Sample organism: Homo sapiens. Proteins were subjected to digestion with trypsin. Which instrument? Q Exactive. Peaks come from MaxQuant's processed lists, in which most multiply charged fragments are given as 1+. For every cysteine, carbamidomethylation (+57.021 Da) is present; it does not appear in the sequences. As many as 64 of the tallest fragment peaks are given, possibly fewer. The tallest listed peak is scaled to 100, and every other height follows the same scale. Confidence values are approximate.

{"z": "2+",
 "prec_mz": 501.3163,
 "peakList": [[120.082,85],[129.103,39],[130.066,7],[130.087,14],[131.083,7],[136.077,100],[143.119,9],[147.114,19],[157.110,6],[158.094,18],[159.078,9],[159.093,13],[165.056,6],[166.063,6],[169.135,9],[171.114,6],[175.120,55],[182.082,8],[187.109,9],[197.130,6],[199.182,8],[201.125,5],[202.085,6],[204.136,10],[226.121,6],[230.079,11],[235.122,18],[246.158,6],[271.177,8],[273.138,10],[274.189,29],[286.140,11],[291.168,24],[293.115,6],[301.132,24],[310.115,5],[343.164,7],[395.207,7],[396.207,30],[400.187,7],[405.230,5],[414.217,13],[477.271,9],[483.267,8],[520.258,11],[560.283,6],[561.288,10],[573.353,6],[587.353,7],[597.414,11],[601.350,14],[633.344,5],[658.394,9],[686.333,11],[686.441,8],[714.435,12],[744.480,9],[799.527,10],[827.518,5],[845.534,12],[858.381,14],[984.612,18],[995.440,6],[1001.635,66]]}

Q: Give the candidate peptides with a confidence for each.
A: RTFPVLLR 99%

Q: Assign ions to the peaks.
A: 175.120 = y1, 597.414 = y5, 744.480 = y6, 845.534 = y7, 405.230 = b3, 601.350 = b5, 714.435 = b6, 827.518 = b7, 157.110 = y1-H2O, 158.094 = y1-NH3, 271.177 = y2-NH3, 573.353 = a5, 686.441 = a6, 799.527 = a7, 1001.635 = prec, 120.082 = Imm-F